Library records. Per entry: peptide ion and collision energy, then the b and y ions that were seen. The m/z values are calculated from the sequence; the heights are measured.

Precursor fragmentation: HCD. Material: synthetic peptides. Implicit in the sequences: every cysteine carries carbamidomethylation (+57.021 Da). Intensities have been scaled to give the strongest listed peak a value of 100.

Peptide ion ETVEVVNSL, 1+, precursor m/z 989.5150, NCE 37
<132.102, 2> [y1]
<219.134, 14> [y2]
<231.098, 49> [b2]
<330.166, 100> [b3]
<333.177, 5> [y3]
<432.245, 1> [y4]
<459.209, 90> [b4]
<558.277, 14> [b5]

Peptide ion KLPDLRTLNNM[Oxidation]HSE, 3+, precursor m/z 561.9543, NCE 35
<148.060, 13> [y1]
<235.092, 23> [y2]
<242.186, 35> [b2]
<372.151, 39> [y3]
<454.266, 6> [b4]
<519.187, 4> [y4]
<583.338, 4> [b10^2+]
<615.798, 75> [y10^2+]
<633.230, 3> [y5]
<673.312, 11> [y11^2+]
<721.838, 100> [y12^2+]
<778.380, 16> [y13^2+]
<961.404, 3> [y8]

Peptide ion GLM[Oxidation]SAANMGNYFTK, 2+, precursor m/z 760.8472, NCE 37
<147.113, 58> [y1]
<171.113, 81> [b2]
<248.160, 87> [y2]
<318.148, 42> [b3]
<395.229, 100> [y3]
<558.292, 75> [y4]
<672.335, 33> [y5]
<729.357, 93> [y6]
<860.397, 69> [y7]
<974.440, 61> [y8]
<1045.477, 91> [y9]
<1116.514, 32> [y10]
<1203.546, 37> [y11]